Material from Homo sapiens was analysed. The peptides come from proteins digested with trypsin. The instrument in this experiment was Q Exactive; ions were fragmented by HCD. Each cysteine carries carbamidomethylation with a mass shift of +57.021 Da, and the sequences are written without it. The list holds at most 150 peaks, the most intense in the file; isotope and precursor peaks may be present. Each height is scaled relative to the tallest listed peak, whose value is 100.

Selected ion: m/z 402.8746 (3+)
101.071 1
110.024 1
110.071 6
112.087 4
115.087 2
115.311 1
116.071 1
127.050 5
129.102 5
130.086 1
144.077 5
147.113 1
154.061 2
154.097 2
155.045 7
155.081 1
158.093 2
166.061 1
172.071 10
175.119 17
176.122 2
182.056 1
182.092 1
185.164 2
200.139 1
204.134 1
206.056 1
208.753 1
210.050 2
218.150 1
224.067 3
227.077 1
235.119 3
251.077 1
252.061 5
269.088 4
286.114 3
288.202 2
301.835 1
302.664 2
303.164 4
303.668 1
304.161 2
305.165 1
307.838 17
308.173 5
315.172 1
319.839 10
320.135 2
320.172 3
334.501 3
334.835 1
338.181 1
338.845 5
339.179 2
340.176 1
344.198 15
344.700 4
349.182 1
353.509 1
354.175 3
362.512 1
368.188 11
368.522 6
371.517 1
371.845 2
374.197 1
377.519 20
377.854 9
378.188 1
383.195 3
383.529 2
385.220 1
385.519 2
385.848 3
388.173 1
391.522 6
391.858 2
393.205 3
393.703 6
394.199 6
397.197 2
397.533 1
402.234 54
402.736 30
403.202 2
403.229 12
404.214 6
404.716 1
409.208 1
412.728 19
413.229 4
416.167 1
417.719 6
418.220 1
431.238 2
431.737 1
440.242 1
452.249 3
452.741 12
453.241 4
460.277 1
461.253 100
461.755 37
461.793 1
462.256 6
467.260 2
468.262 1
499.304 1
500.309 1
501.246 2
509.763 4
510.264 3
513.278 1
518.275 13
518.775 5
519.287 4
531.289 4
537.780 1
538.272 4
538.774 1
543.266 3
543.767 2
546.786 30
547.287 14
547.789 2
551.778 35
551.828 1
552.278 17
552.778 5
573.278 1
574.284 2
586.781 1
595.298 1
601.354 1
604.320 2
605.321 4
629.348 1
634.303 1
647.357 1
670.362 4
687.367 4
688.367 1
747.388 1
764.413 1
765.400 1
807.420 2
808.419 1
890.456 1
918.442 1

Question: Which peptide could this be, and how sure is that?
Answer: NGNPHRENLR - 0.99

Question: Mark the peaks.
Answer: 110.071: imm(H) | 112.087: imm(R-NH3) | 144.077: a2 | 154.061: b2-H2O | 155.045: b2-NH3 | 158.093: y1-NH3 | 172.071: b2 | 175.119: y1 | 176.122: y1 isotope | 235.119: internal PH | 269.088: b3-NH3 | 286.114: b3 | 288.202: y2 | 307.838: y7+++ | 308.173: y7+++ isotope | 344.198: y5++ | 344.700: y5++ isotope | 385.220: y3-NH3 | 397.197: p-NH3+++ | 397.533: p-NH3+++ isotope | 412.728: y6++ | 413.229: y6++ isotope | 452.249: y7-H2O++ | 452.741: y7-NH3++ | 453.241: y7-NH3++ isotope | 461.253: y7++ | 461.755: y7++ isotope | 462.256: y7++ 2nd isotope | 509.763: y8-NH3++ | 510.264: y8-NH3++ isotope | 513.278: y4-H2O | 518.275: y8++ | 518.775: y8++ isotope | 531.289: y4 | 537.780: y9-H2O++ | 538.272: y9-NH3++ | 538.774: y9-NH3++ isotope | 546.786: y9++ | 547.287: y9++ isotope | 547.789: y9++ 2nd isotope | 634.303: internal PHREN | 670.362: y5-NH3 | 747.388: internal PHRENL | 807.420: y6-NH3 | 808.419: y6-NH3 isotope